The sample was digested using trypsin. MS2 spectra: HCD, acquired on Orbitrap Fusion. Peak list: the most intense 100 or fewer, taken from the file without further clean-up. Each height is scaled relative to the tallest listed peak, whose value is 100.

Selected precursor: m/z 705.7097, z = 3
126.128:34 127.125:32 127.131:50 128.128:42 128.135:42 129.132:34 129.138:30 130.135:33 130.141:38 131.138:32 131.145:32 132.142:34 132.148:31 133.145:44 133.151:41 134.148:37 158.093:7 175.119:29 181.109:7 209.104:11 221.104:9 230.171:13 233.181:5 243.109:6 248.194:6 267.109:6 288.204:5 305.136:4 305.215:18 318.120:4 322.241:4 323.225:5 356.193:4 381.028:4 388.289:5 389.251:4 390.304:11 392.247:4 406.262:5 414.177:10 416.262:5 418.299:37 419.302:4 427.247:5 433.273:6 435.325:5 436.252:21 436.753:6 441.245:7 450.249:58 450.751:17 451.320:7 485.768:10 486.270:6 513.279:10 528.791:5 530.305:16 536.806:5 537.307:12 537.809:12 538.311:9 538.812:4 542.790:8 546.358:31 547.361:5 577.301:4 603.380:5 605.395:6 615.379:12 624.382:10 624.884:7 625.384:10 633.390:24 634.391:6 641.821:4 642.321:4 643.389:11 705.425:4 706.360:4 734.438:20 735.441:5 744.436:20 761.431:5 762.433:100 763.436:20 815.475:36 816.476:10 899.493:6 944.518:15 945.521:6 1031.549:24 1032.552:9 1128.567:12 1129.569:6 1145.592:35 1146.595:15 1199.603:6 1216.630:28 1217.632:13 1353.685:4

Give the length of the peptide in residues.
16 amino acid residues.

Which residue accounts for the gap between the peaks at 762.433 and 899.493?
A gap of 137.060 fits histidine (H), residue mass 137.059.

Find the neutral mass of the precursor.
The value is 2114.107 Da, the product of (m/z − 1.00728) and 3.

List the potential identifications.
(tmtpro)-LQSEHANSEATINQLR (confidence 0.99)

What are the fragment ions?
reporter ion at 126.128; reporter ion at 127.125; reporter ion at 127.131; reporter ion at 128.128; reporter ion at 128.135; reporter ion at 129.132; reporter ion at 129.138; reporter ion at 130.135; reporter ion at 130.141; reporter ion at 131.138; reporter ion at 131.145; reporter ion at 132.142; reporter ion at 132.148; reporter ion at 133.145; reporter ion at 133.151; reporter ion at 134.148; y1-NH3 at 158.093; y1 at 175.119; int HA-CO at 181.109; int HA at 209.104; int NQ at 243.109; int EH at 267.109; y2 at 288.204; cleaved tag at 305.215; int INQ at 356.193; a1 at 390.304; y3 at 416.262; b1 at 418.299; b1+i at 419.302; b5-H2O²⁺ at 441.245; b5²⁺ at 450.249; b5²⁺+i at 450.751; b6²⁺ at 485.768; b6²⁺+i at 486.270; y4-NH3 at 513.279; y4 at 530.305; b7²⁺ at 542.790; b2 at 546.358; b2+i at 547.361; b8-H2O²⁺ at 577.301; a3 at 605.395; b3-H2O at 615.379; b3 at 633.390; b3+i at 634.391; b9-H2O²⁺ at 641.821; b9-H2O²⁺+i at 642.321; y5 at 643.389; a4 at 734.438; a4+i at 735.441; y6 at 744.436; b4 at 762.433; b4+i at 763.436; y7 at 815.475; y7+i at 816.476; b5 at 899.493; y8 at 944.518; y8+i at 945.521; y9 at 1031.549; y9+i at 1032.552; y10-NH3 at 1128.567; y10-NH3+i at 1129.569; y10 at 1145.592; y10+i at 1146.595; y11-NH3 at 1199.603; y11 at 1216.630; y11+i at 1217.632; y12 at 1353.685